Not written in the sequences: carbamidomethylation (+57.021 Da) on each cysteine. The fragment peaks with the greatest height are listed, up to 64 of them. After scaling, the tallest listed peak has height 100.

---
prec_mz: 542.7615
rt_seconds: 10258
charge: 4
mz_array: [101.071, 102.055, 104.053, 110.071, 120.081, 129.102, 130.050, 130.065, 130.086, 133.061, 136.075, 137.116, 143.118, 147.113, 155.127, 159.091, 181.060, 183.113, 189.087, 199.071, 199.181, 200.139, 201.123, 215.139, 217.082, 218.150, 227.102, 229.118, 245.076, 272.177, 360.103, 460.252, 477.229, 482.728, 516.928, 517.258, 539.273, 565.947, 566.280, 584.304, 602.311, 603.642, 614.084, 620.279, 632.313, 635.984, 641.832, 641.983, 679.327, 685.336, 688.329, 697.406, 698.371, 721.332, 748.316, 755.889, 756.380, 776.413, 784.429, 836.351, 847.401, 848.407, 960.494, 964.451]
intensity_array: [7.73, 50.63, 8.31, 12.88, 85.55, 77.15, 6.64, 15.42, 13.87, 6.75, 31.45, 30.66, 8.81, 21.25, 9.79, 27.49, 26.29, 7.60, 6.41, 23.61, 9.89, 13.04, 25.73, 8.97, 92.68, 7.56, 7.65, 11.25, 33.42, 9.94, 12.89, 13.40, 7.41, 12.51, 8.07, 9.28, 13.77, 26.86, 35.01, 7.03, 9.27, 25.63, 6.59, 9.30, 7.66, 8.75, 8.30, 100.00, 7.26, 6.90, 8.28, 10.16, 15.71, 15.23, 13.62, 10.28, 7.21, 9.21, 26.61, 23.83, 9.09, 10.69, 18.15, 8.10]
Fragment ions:
m/z 147.113: y1 +K
m/z 218.150: y2 +A
m/z 460.252: y5 +GAN
m/z 620.279: y6 +C
m/z 721.332: y7 +T
m/z 836.351: y8 +D
m/z 964.451: y9 +K
m/z 482.728: y9²⁺
m/z 539.273: y10²⁺ +L
m/z 632.313: y11²⁺ +W
m/z 516.928: y13³⁺ +RE
m/z 848.407: y14²⁺ +F
m/z 565.947: y14³⁺
m/z 603.642: y15³⁺ +L
m/z 641.983: y16³⁺ +D
m/z 245.076: b2 +DE
m/z 360.103: b3 +D
m/z 129.102: y1-H2O
m/z 130.086: y1-NH3
m/z 200.139: y2-H2O
m/z 201.123: y2-NH3
m/z 217.082: a2
m/z 229.118: internal DL
m/z 102.055: imm. E
m/z 120.081: imm. F
m/z 159.091: imm. W
m/z 517.258: y13³⁺ iso1
m/z 566.280: y14³⁺ iso1
Call: DEDLFREWLKDTCGANAK (99%)
Theoretical neutral mass: 2167.0004 Da; Mass error: +7.6 ppm; Bonds covered: 13 of 17; Source protein: Barrier-to-autointegration factor (BANF1, O75531); Observed mass: 2167.017 Da; Order taken from the database: D1-E2, R6-E7, G14-N16

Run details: The biological material was derived from Homo sapiens. Conditions of this sample: material: prostate tissue (FFPE radical prostatectomy); extract: whole cell protein extract, SAX fractionated; method: Super-SILAC spike-in reference, Q Exactive. The peptides result from digestion with trypsin. Ions fragmented via HCD.